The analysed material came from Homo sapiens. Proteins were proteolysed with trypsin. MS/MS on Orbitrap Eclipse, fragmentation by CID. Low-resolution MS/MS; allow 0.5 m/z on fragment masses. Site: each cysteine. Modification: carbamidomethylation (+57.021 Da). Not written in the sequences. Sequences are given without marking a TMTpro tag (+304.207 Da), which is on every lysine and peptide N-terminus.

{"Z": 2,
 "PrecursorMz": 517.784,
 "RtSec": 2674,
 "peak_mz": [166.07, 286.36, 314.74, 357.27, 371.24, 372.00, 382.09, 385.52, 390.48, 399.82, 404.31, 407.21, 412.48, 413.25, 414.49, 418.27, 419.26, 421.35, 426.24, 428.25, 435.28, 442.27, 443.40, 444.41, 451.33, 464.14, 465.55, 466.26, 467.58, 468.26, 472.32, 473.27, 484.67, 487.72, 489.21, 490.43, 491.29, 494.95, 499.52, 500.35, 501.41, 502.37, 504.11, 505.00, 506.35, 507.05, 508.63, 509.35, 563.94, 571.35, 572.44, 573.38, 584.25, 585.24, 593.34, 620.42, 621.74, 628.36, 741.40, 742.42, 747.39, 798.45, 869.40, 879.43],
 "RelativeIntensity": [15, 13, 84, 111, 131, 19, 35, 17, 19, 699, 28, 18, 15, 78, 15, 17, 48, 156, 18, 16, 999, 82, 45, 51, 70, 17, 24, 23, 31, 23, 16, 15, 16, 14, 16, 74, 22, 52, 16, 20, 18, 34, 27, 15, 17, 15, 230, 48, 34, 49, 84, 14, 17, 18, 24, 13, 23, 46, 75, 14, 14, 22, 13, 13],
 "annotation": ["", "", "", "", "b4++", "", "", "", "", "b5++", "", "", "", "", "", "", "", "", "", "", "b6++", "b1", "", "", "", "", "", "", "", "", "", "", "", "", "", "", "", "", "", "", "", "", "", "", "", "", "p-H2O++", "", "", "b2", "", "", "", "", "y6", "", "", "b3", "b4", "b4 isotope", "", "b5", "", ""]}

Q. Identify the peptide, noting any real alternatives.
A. HEGLGAF
Estimated confidence: firm, 99%
Could also be: none

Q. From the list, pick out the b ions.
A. b1, b2, b3, b4, b5 and b6.

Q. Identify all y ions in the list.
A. y6.

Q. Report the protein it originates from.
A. Mitochondrial adenyl nucleotide antiporter SLC25A24 (SLC25A24, Q6NUK1), residues 337 to 343.